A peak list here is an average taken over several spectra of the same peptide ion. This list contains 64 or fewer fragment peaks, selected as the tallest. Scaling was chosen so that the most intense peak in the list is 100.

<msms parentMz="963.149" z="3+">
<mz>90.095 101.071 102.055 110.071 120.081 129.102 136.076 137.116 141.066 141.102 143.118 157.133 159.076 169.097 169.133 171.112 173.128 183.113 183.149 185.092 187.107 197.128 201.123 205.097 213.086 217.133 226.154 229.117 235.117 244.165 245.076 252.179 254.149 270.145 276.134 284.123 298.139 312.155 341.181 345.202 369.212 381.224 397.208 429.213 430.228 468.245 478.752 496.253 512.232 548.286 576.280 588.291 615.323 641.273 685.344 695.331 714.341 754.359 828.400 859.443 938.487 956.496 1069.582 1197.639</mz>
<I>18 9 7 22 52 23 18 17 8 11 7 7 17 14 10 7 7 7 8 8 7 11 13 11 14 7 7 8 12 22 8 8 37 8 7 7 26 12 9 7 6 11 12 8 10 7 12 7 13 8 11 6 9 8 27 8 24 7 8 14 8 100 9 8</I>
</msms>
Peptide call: ASLASPAEVDELTGCVFGAIPPFSFHPK, probability 90%
PTMs: none; Calculated mass: 2886.4262 Da; Intensity explained: 54%; Backbone bonds with an ion: 9 of 27; From protein: Multifunctional Ser/Thr-tRNA deacylase ProXp-y (proXp-y, P64483); Position in protein: 91-118; Organism: Escherichia coli
Assignments: 244.165 [y2]; 381.224 [y3]; 615.323 [y5]; 859.443 [y7]; 956.496 [y8]; 478.752 [y8²⁺]; 1069.582 [y9]; 1197.639 [y11]; 159.076 [b2]; 430.228 [b5]; 129.102 [y1-H2O]; 226.154 [y2-H2O]; 938.487 [y8-H2O]; 141.066 [b2-H2O]; 254.149 [b3-H2O]; 276.134 [internal FGA]; 298.139 [internal PAE]; 369.212 [internal LASP]; 397.208 [internal PAEV]; 429.213 [internal PPFS]; 512.232 [internal PAEVD]; 576.280 [internal PPFSF]; 641.273 [internal PAEVDE]; 102.055 [imm(E)]; 110.071 [imm(H)]; 120.081 [imm(F)]

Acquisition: The sample derives from Escherichia coli. Fragmentation mode: HCD.